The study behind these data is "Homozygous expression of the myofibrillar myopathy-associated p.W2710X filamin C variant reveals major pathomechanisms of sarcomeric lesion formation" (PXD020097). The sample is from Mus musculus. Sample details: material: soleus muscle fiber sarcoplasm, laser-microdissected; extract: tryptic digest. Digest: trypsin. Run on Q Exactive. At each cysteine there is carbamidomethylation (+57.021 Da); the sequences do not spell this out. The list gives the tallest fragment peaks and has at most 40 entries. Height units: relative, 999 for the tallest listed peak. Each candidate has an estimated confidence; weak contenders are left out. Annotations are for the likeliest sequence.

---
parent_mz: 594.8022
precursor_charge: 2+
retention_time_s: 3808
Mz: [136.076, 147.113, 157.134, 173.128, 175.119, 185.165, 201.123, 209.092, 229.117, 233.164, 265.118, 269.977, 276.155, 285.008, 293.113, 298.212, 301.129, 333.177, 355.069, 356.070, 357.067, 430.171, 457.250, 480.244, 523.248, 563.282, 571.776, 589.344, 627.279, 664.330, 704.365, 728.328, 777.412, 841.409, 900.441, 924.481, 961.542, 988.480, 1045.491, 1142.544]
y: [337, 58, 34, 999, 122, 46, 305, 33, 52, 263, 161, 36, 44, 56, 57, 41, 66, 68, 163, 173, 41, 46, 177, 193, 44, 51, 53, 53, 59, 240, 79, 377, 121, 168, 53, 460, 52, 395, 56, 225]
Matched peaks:
y1: 147.113
y2: 276.155
y3: 333.177
y4: 480.244
y5: 627.279
y6: 728.328
y7: 841.409
y8: 988.480
b2: 201.123
y5-CH4SO: 563.282
y6-CH4SO: 664.330
y7-CH4SO: 777.412
y8-CH4SO: 924.481
a2: 173.128
Plausible peptides:
  TVFLTM(+15.99)FGEK (almost certain)
Modifications: oxidation on M6 | Formula: C55H85N11O16S | Theoretical neutral mass: 1187.5896 Da | Cleavages seen: 8 of 9 | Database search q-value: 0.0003 | Specificity: one end was not made by the enzyme | Order not shown by the fragments: T1-V2